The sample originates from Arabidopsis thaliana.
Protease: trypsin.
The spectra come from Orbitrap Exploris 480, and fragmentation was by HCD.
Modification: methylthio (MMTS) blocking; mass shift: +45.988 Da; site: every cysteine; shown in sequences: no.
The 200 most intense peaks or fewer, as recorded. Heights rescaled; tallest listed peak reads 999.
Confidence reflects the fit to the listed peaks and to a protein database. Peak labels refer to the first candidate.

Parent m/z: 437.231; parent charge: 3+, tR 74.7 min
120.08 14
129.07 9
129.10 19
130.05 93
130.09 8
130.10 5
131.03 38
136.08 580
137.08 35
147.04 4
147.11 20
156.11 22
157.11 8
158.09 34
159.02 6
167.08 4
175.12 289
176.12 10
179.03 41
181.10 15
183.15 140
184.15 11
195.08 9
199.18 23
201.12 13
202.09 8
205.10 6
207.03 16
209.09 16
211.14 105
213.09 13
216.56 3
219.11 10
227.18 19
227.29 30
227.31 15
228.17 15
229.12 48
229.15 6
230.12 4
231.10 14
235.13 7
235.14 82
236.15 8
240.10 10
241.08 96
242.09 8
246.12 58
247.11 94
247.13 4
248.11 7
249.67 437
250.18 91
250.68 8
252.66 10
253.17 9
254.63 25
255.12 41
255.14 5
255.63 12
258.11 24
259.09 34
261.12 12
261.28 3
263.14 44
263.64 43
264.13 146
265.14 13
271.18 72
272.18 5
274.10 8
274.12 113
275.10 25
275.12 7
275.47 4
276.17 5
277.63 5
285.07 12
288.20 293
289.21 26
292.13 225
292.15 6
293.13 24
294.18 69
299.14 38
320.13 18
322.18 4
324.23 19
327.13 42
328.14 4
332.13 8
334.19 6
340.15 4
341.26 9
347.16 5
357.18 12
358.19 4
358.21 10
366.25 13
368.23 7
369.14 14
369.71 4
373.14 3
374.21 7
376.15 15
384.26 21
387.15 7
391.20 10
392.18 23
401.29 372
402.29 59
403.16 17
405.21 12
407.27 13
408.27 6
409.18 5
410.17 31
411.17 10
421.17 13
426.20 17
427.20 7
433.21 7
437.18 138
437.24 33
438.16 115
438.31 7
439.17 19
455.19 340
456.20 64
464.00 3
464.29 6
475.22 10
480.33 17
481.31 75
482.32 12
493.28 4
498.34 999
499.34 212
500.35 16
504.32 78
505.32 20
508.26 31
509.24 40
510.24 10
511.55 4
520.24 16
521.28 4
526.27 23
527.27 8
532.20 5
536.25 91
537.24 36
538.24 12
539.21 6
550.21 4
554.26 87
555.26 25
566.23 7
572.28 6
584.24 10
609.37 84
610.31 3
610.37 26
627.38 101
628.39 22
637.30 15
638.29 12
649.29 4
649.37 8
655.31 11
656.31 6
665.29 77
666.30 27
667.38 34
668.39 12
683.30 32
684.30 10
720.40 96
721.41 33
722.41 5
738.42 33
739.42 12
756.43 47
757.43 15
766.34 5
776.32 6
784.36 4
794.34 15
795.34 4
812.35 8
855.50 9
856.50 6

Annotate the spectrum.
136.08  Y immonium
137.08  Y immonium M+1
157.11  y1-H2O+
158.09  y1-NH3+
175.12  y1+
176.12  y1+ M+1
183.15  int. PL-CO
184.15  int. PL-CO M+1
199.18  int. LL-CO
201.12  int. VE-CO
211.14  int. PL
227.18  int. LL
229.12  int. VE
230.12  int. VE M+1
231.10  int. EE-CO
235.14  int. YV-CO
236.15  int. YV-CO M+1
241.08  int. EE-H2O
242.09  int. EE-H2O M+1
249.67  y4++
250.18  y4++ M+1
250.68  y4++ M+2
259.09  int. EE
263.14  int. YV
264.13  a2+
265.14  a2+ M+1
271.18  y2-NH3+
272.18  y2-NH3+ M+1
274.12  b2-H2O+
275.10  b2-NH3+
275.12  b2-H2O+ M+1
288.20  y2+
289.21  y2+ M+1
292.13  b2+
293.13  b2+ M+1
299.14  int. YY-CO
324.23  int. PLL
327.13  int. YY
328.14  int. YY M+1
369.71  y6-H2O++
384.26  y3-NH3+
392.18  int. YVE
401.29  y3+
402.29  y3+ M+1
426.20  int. YYV
427.20  a3+
455.19  b3+
456.20  b3+ M+1
480.33  y4-H2O+
481.31  y4-NH3+
482.32  y4-NH3+ M+1
498.34  y4+
499.34  y4+ M+1
500.35  y4+ M+2
526.27  a4+
527.27  a4+ M+1
536.25  b4-H2O+
537.24  b4-NH3+
538.24  b4-NH3+ M+1
554.26  b4+
555.26  b4+ M+1
609.37  y5-H2O+
610.37  y5-H2O+ M+1
627.38  y5+
628.39  y5+ M+1
655.31  a5+
656.31  a5+ M+1
665.29  b5-H2O+
666.30  b5-H2O+ M+1
683.30  b5+
684.30  b5+ M+1
738.42  y6-H2O+
739.42  y6-H2O+ M+1
756.43  y6+
757.43  y6+ M+1
784.36  a6+
794.34  b6-H2O+
795.34  b6-H2O+ M+1
812.35  b6+
855.50  y7+
856.50  y7+ M+1

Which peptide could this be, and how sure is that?
* QYYVEEPLLR | 99%

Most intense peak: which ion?
You are looking at y4+ at m/z 498.34, which corresponds to the last 4 residues (PLLR), charge 1+.

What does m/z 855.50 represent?
m/z 855.50 is labelled y7+, which refers to the last 7 residues (VEEPLLR), charge 1+.